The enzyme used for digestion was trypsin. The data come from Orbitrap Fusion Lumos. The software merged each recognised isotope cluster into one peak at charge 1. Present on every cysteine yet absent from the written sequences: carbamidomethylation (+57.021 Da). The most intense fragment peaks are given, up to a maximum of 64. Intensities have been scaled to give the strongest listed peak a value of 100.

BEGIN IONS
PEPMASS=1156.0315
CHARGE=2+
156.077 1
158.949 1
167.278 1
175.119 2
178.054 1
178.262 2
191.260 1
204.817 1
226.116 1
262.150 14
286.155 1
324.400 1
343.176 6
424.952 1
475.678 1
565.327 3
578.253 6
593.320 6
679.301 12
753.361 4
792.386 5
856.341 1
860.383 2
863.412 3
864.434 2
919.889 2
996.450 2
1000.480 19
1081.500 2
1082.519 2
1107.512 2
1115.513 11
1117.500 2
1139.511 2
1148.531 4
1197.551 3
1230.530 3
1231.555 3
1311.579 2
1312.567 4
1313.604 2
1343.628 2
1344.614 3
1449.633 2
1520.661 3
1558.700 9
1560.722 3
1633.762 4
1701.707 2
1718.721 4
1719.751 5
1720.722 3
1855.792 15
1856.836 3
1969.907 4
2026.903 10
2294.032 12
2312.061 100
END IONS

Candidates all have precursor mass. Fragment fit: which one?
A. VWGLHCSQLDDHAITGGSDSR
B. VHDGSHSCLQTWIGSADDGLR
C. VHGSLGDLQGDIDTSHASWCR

Option A, VWGLHCSQLDDHAITGGSDSR. For the b and y ions, the match counts are 18 for A, 1 for B and 2 for C.

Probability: 99%
Fragment ions: 175.119 y1 | 262.150 y2 | 286.155 b2 | 343.176 b3 | 565.327 a5 | 578.253 y6 | 593.320 b5 | 679.301 y7 | 753.361 b6 | 792.386 y8 | 863.412 y9 | 919.889 y17-NH3^2 | 1000.480 y10 | 1115.513 y11 | 1230.530 y12 | 1311.579 b11 | 1343.628 y13 | 1558.700 y15 | 1701.707 y16-NH3 | 1718.721 y16 | 1855.792 y17